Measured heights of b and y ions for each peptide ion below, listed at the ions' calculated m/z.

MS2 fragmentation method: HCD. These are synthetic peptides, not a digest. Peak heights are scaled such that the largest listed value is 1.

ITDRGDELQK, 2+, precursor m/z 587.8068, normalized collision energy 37
147.113 | 0.250 [y1]
215.139 | 0.040 [b2]
275.171 | 0.070 [y2]
388.255 | 0.040 [y3]
394.183 | 0.050 [b7(2+)]
423.227 | 0.040 [y7(2+)]
486.267 | 0.040 [b4]
517.298 | 0.030 [y4]
531.265 | 0.030 [y9(2+)]
543.289 | 0.020 [b5]
658.315 | 0.360 [b6]
689.346 | 0.010 [y6]
787.358 | 1.000 [b7]
900.442 | 0.420 [b8]
960.474 | 0.020 [y8]
1028.501 | 0.180 [b9]
1061.522 | 0.040 [y9]

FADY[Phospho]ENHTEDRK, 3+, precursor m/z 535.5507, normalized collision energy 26
219.113 | 0.170 [b2]
303.214 | 0.040 [y2]
334.140 | 0.030 [b3]
393.199 | 0.020 [y6(2+)]
418.241 | 0.020 [y3]
450.220 | 0.040 [y7(2+)]
479.161 | 0.030 [b7(2+)]
514.741 | 0.020 [y8(2+)]
529.684 | 0.010 [b8(2+)]
547.283 | 0.030 [y4]
636.256 | 0.140 [y9(2+)]
648.331 | 0.050 [y5]
693.770 | 1.000 [y10(2+)]
729.288 | 0.690 [y11(2+)]
899.433 | 0.010 [y7]

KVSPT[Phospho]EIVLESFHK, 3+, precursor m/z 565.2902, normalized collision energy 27
147.113 | 0.080 [y1]
228.171 | 0.040 [b2]
284.172 | 0.050 [y2]
315.203 | 0.070 [b3]
324.161 | 0.050 [y5(2+)]
380.703 | 0.220 [y6(2+)]
418.202 | 0.040 [b7(2+)]
430.237 | 0.210 [y7(2+)]
431.240 | 0.110 [y3]
467.736 | 0.040 [b8(2+)]
486.779 | 0.040 [y8(2+)]
518.272 | 0.230 [y4]
647.315 | 0.580 [y5]
690.334 | 0.100 [y11(2+)]
722.312 | 0.330 [b6]
733.850 | 0.130 [y12(2+)]
760.399 | 1.000 [y6]
774.379 | 0.040 [b13(2+)]
783.384 | 0.060 [y13(2+)]
835.396 | 0.550 [b7]
859.467 | 0.430 [y7]
934.465 | 0.290 [b8]
972.551 | 0.040 [y8]
1047.549 | 0.040 [b9]

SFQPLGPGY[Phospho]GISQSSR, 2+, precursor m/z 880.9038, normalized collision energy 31
175.119 | 0.030 [y1]
235.108 | 0.140 [b2]
262.151 | 0.030 [y2]
349.183 | 0.070 [y3]
363.166 | 0.120 [b3]
460.219 | 0.060 [b4]
477.242 | 0.040 [y4]
564.274 | 0.150 [y5]
566.245 | 0.320 [y10(2+)]
573.303 | 0.020 [b5]
594.756 | 0.400 [y11(2+)]
630.325 | 0.030 [b6]
651.298 | 0.080 [y12(2+)]
677.358 | 0.020 [y6]
699.824 | 1.000 [y13(2+)]
734.379 | 0.150 [y7]
763.854 | 0.010 [y14(2+)]
977.409 | 0.040 [y8]
1034.430 | 0.110 [y9]
1131.483 | 0.430 [y10]
1188.505 | 0.490 [y11]
1301.589 | 0.080 [y12]
1398.641 | 0.410 [y13]

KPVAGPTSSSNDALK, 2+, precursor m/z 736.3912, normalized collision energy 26
147.113 | 0.290 [y1]
226.155 | 0.230 [b2]
260.197 | 0.150 [y2]
325.223 | 0.300 [b3]
331.234 | 0.240 [y3]
396.261 | 0.370 [b4]
446.261 | 0.050 [y4]
453.282 | 0.280 [b5]
538.765 | 0.010 [y11(2+)]
560.304 | 0.020 [y5]
571.278 | 0.170 [b12(2+)]
574.283 | 0.020 [y12(2+)]
606.796 | 0.180 [b13(2+)]
623.817 | 0.050 [y13(2+)]
647.336 | 0.050 [y6]
651.382 | 0.040 [b7]
663.338 | 0.120 [b14(2+)]
672.344 | 1.000 [y14(2+)]
734.368 | 0.070 [y7]
738.414 | 0.050 [b8]
821.400 | 0.070 [y8]
825.446 | 0.040 [b9]
1019.500 | 0.390 [y10]
1076.522 | 0.530 [y11]
1141.548 | 0.210 [b12]
1147.559 | 0.500 [y12]
1212.585 | 0.260 [b13]
1246.627 | 0.250 [y13]
1325.670 | 0.270 [b14]
1343.680 | 0.220 [y14]

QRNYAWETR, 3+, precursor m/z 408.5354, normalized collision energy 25
175.119 | 0.100 [y1]
276.167 | 0.290 [y2]
281.640 | 0.190 [b4(2+)]
285.167 | 0.020 [b2]
296.148 | 0.070 [y4(2+)]
317.159 | 0.050 [b5(2+)]
399.210 | 0.190 [b3]
405.209 | 0.490 [y3]
410.198 | 0.020 [b6(2+)]
548.270 | 0.020 [y8(2+)]
562.273 | 0.430 [b4]
591.289 | 1.000 [y4]
633.310 | 0.320 [b5]
662.326 | 0.100 [y5]
819.390 | 0.020 [b6]

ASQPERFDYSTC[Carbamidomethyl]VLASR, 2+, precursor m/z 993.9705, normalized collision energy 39
159.076 | 0.149 [b2]
175.119 | 0.724 [y1]
262.151 | 0.149 [y2]
333.188 | 0.207 [y3]
446.272 | 0.207 [y4]
545.341 | 0.103 [y5]
591.265 | 0.080 [b10(2+)]
669.331 | 0.230 [b6]
705.371 | 0.126 [y6]
737.859 | 0.253 [y12(2+)]
806.419 | 0.172 [y7]
850.907 | 0.138 [y14(2+)]
863.399 | 0.080 [b15(2+)]
893.451 | 0.299 [y8]
931.427 | 0.736 [b8]
1056.514 | 1.000 [y9]
1171.541 | 0.425 [y10]
1282.570 | 0.184 [b11]
1318.610 | 0.448 [y11]
1442.600 | 0.126 [b12]
1541.669 | 0.080 [b13]

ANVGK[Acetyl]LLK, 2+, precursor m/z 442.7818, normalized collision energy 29
147.113 | 0.190 [y1]
186.087 | 0.740 [b2]
260.197 | 0.150 [y2]
285.156 | 0.050 [b3]
342.177 | 0.020 [b4]
350.242 | 0.050 [y6(2+)]
373.281 | 0.130 [y3]
512.283 | 0.010 [b5]
543.386 | 0.160 [y4]
600.408 | 1.000 [y5]
699.476 | 0.570 [y6]
813.519 | 0.080 [y7]

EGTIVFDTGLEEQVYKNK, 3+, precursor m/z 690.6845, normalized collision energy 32
147.113 | 0.210 [y1]
187.071 | 0.160 [b2]
261.156 | 0.450 [y2]
288.119 | 0.290 [b3]
389.251 | 0.330 [y3]
401.203 | 0.090 [b4]
454.745 | 0.040 [y7(2+)]
552.314 | 0.440 [y4]
604.320 | 0.200 [y10(2+)]
647.340 | 0.050 [b6]
651.382 | 0.140 [y5]
654.843 | 0.540 [y11(2+)]
712.357 | 0.340 [y12(2+)]
779.441 | 0.130 [y6]
785.891 | 1.000 [y13(2+)]
835.425 | 0.630 [y14(2+)]
891.967 | 0.080 [y15(2+)]
908.484 | 0.250 [y7]
962.470 | 0.030 [b17(2+)]
1037.526 | 0.360 [y8]
1150.610 | 0.090 [y9]
1207.632 | 0.190 [y10]
1308.679 | 0.120 [y11]
1423.706 | 0.140 [y12]
1570.775 | 0.060 [y13]